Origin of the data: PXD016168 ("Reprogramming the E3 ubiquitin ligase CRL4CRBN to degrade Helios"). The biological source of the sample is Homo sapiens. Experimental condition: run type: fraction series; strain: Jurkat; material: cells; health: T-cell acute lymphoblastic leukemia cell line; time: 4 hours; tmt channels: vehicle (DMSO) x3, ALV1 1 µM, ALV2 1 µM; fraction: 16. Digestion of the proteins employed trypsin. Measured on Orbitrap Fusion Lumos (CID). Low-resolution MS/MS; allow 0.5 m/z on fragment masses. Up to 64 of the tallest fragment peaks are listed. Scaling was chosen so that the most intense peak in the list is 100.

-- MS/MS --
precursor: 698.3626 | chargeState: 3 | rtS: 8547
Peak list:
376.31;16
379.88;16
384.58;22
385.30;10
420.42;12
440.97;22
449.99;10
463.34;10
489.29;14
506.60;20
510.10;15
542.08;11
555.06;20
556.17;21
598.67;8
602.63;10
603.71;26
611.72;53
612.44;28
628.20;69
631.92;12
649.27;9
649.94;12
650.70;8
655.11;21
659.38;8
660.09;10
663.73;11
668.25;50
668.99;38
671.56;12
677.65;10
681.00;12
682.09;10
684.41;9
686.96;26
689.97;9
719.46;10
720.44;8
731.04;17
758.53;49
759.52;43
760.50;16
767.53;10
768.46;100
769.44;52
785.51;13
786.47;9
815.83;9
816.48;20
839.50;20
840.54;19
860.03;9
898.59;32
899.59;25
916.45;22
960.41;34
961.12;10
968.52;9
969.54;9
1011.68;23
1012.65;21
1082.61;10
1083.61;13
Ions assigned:
  768.46 y6
  839.50 y7
  420.42 y7^2+
  968.52 y8
  1082.61 y9
  542.08 y9^2+
  598.67 y10^2+
  655.11 y11^2+
  684.41 b3
  785.51 b4
  898.59 b5
  1011.68 b6
  628.20 b8^2+
  960.41 b14^2+
  786.47 b4 isotope
Peptide: [TMT6plex]-QYYTLLNQ[Deamidated]APDMLHR
Estimated probability: 0.90
Next best: [TMT6plex]-QYYTLLN[Deamidated]QAPDMLHR [0.10]
The peaks do not settle the modification site.
Formula: C91[13C]4H146N23[15N]O27S; Mass error: +2.2 ppm; Explained intensity: 29%; From protein: Ras GTPase-activating protein-binding protein 1 (G3BP1, Q13283); Location: 18-32; Residues the ladder does not order: Q1-Y3, P10-H14